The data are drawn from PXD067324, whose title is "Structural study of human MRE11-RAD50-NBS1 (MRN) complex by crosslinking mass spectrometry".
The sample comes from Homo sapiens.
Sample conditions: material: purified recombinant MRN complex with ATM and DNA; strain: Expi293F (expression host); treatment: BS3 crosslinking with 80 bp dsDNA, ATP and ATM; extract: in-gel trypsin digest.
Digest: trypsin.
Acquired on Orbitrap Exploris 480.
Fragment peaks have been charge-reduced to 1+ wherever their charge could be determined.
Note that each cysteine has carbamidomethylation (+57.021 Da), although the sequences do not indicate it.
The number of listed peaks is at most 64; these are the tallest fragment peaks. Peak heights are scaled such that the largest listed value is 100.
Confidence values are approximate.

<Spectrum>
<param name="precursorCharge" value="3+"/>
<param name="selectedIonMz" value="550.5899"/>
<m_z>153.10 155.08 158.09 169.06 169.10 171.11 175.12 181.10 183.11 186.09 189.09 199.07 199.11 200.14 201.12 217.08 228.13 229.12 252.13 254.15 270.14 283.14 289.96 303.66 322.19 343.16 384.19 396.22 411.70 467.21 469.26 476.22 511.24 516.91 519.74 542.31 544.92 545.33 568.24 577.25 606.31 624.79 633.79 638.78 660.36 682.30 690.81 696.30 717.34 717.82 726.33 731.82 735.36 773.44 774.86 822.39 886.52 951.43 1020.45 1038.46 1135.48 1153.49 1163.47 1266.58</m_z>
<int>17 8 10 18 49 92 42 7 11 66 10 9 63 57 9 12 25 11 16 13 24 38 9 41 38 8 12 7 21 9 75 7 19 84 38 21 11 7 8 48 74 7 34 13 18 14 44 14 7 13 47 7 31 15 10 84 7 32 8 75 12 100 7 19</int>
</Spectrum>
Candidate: TPANLDSESEHFFR 0.99
Modified residues: none
Theoretical neutral mass: 1648.7481 Da
Precursor error: -0.2 ppm
Cleavages seen: 13 of 13
Organism: Homo sapiens
Specificity: one end was not made by the enzyme
Interpreted peaks: y1-NH3 (158.09), internal PA (169.10), a2 (171.11), y1 (175.12), b2-H2O (181.10), internal AN (186.09), internal SE-CO (189.09), internal SE-H2O (199.07), b2 (199.11), internal NL-CO (200.14), internal LD-CO (201.12), internal SE (217.08), internal NL (228.13), internal LD (229.12), b3-H2O (252.13), b3 (270.14), internal PAN (283.14), y4++ (303.66), y2 (322.19), internal NLD (343.16), b4 (384.19), internal PANL (396.22), y6++ (411.70), y7-H2O++ (467.21), y3 (469.26), y7++ (476.22), y13+++ (516.91), y8++ (519.74), precursor-NH3+++ (544.92), y9-H2O++ (568.24), y9++ (577.25), y4 (606.31), y10-H2O++ (624.79), y10++ (633.79), b7-NH3 (682.30), y11++ (690.81), y5-H2O (717.34), y12-NH3++ (717.82), y12++ (726.33), y5 (735.36), y13++ (774.86), y6 (822.39), y7 (951.43), y8-H2O (1020.45), y8 (1038.46), y9-H2O (1135.48), y9 (1153.49), y10 (1266.58)